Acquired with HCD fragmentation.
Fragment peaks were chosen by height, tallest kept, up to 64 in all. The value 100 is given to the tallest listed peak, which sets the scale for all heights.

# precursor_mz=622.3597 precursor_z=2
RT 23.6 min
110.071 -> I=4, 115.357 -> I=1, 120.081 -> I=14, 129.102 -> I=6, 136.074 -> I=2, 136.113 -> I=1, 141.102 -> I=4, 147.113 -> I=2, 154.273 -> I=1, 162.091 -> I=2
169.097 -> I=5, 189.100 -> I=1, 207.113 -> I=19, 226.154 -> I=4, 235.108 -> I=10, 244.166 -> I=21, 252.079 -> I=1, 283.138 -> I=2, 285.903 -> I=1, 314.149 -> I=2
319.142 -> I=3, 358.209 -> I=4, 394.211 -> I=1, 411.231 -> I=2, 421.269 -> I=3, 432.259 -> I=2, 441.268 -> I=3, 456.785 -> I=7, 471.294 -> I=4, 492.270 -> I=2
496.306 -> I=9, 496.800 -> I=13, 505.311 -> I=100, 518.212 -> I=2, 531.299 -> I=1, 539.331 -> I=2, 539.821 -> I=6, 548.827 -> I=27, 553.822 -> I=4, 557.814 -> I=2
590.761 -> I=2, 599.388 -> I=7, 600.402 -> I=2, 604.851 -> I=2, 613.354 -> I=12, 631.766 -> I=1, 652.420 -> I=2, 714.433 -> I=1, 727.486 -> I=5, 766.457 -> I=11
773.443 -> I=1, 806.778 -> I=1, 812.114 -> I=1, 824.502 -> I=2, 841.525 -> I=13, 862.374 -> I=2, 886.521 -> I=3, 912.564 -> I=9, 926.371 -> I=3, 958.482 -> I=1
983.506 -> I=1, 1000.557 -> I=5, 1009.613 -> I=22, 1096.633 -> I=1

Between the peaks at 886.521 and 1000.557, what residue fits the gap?
The gap equals 114.036 and corresponds to asparagine (N), which has a residue mass of 114.043.

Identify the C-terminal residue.
That is lysine (K).

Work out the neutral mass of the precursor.
1242.705 Da, obtained as 2 × (m/z − 1.00728).

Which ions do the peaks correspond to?
| m/z | ion |
|---|---|
| 120.08 | F immonium |
| 129.10 | y1-H2O |
| 141.10 | internal PA-CO |
| 147.11 | y1 |
| 169.10 | internal PA |
| 207.11 | a2 |
| 226.15 | y2-H2O |
| 235.11 | b2 |
| 244.17 | y2 |
| 314.15 | b3-H2O |
| 358.21 | y3 |
| 421.27 | y7++ |
| 456.79 | y8++ |
| 471.29 | y4 |
| 492.27 | b9-NH3++ |
| 496.80 | y9-NH3++ |
| 505.31 | y9++ |
| 539.33 | internal PANKK |
| 539.82 | y10-H2O++ |
| 548.83 | y10++ |
| 599.39 | y5 |
| 613.35 | p-H2O++ |
| 727.49 | y6 |
| 824.50 | y7-NH3 |
| 841.53 | y7 |
| 886.52 | b8 |
| 912.56 | y8 |
| 1000.56 | b9 |
| 1009.61 | y9 |

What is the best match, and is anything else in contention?
FSPANKKLNPK
Reliability: secure

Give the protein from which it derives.
Protein disulfide-isomerase A3 (PDIA3, P30101), residues 455 to 465.